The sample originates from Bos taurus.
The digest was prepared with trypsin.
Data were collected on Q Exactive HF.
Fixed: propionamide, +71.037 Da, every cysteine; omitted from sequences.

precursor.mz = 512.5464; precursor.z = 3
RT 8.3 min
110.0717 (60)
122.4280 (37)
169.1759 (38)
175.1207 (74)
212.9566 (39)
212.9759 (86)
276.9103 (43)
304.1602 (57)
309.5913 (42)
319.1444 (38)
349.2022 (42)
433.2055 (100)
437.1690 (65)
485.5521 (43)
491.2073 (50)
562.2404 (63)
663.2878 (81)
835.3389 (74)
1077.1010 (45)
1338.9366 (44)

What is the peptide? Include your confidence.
{"KHNM(+15.99)CGDTEEER": "99%"}

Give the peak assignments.
imm(H) (110.0717), y1 (175.1207), y2 (304.1602), y3 (433.2055), b7^2 (437.1690), prec-64^3 (491.2073), y4 (562.2404), y5 (663.2878), y7 (835.3389)

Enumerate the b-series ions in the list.
b7.